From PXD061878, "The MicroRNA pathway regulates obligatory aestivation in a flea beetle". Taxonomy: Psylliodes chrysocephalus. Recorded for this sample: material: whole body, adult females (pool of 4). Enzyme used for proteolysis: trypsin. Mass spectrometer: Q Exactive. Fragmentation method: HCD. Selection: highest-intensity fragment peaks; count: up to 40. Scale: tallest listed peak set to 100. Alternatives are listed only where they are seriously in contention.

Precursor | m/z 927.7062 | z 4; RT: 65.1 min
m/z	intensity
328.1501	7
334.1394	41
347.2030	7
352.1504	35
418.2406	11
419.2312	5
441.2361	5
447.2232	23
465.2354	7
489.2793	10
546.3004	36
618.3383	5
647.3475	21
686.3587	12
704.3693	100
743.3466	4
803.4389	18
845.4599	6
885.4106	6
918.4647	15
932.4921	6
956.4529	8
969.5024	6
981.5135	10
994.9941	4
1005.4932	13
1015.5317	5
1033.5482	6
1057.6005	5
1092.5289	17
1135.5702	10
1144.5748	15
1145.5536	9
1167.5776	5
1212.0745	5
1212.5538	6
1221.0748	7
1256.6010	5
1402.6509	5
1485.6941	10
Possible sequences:
  SYTLPETLSWNGAPGNLHVSVQTYSSDVGTGAATAR [high, 90%]
Modified residues: none
Molecular formula: C161H247N45O56
Matched intensity: 78%
Bonds covered: 13 of 35
Species: Psylliodes chrysocephalus
Neutral mass: 3706.796 Da
Peak identities: 347.2030: y3 | 418.2406: y4 | 489.2793: y5 | 546.3004: y6 | 647.3475: y7 | 704.3693: y8 | 803.4389: y9 | 918.4647: y10 | 1005.4932: y11 | 1092.5289: y12 | 1144.5748: y23²⁺ | 352.1504: b3 | 465.2354: b4 | 686.3587: y8-H2O | 1135.5702: y23-H2O²⁺ | 334.1394: b3-H2O | 447.2232: b4-H2O | 1167.5776: b22-H2O²⁺ | 328.1501: PET internal | 441.2361: TLPE internal | 618.3383: PGNLHV internal